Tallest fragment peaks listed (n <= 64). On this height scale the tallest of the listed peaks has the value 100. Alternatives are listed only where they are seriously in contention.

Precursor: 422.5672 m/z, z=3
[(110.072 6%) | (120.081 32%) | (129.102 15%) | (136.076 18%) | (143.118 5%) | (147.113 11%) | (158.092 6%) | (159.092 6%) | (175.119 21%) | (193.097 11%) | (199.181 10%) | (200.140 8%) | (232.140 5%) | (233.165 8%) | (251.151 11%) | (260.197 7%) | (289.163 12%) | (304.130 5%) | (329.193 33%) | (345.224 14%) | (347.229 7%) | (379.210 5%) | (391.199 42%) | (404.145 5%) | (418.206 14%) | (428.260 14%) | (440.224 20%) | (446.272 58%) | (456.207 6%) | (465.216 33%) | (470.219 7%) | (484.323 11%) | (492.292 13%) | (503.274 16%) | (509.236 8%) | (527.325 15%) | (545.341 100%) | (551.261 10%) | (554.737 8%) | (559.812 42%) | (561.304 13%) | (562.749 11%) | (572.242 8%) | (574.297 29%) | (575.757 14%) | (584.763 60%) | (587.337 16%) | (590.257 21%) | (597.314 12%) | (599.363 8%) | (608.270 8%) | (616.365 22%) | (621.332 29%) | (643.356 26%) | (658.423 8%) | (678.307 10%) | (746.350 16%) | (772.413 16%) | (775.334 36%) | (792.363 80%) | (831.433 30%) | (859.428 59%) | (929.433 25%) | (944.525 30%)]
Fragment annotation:
- 175.119: y1 +R
- 345.224: y3 +GI
- 446.272: y4 +T
- 545.341: y5 +V
- 658.423: y6 +L
- 608.270: b6
- 158.092: y1-17
- 428.260: y4-18
- 527.325: y5-18
- 304.130: b3-18
- 590.257: b6-18
- 136.076: Y immonium
Top candidate: GTYANTLVTGIR, 0.90
Chemical formula: C55H92N16O18
Share of listed intensity explained: 23%
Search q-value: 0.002
Protein match: Elongation factor Tu, chloroplastic (PPAR00522_LOCUS3207, A0A6U0UDS7)
Measured neutral mass: 1264.680 Da

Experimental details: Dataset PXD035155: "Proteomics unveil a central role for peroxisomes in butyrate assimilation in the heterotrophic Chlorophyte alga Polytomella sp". The biological material was derived from Polytomella sp. SAG 198.80. Experimental condition: strain: SAG 198.80; material: cells; medium: HBP medium with butyrate (1 gC/L); time: exponential growth phase. The digest was prepared with trypsin. Data were collected on Q Exactive HF.